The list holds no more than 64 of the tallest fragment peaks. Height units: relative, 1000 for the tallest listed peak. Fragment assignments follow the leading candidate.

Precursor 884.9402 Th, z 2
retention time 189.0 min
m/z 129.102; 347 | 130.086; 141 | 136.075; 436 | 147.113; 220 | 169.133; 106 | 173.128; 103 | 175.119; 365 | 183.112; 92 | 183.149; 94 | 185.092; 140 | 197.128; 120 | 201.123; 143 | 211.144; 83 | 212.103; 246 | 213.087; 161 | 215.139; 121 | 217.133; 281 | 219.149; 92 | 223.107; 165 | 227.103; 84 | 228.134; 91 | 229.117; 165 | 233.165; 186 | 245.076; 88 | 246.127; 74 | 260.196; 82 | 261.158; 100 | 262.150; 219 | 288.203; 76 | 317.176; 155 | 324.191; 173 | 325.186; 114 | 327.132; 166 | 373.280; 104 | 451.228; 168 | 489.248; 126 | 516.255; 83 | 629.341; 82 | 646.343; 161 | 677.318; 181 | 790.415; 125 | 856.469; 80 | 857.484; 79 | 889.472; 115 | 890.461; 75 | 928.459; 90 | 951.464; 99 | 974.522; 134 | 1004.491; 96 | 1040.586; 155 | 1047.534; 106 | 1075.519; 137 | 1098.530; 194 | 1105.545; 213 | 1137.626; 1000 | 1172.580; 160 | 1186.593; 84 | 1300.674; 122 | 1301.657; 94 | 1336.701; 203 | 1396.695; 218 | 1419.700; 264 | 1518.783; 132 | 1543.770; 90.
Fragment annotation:
y2 +FG 223.107
y8 951.464
y9 +F 1098.530
y12 +GQL 1396.695
y13 +F 1543.770
b9 974.522
b11 +PD 1186.593
Possible peptides:
1) AGPFGQLFRPDNFVFG (90%)
Mods: none
Backbone bonds with an ion: 7 of 15
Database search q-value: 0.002
Precursor neutral mass: 1767.866 Da
Cleavage: one end was not made by the enzyme
Order taken from the database: A1-P3, G5-L7, P10-D11, N12-V14, F15-G16

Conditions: organism=Schistosoma mansoni. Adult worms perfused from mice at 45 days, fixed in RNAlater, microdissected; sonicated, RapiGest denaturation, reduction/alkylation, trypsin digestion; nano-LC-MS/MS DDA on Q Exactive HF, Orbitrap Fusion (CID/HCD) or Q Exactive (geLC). Conditions of this sample: material: male posterior third (back end); time: adult, 45 days after mouse infection; sex: male. Digestion of the proteins employed trypsin.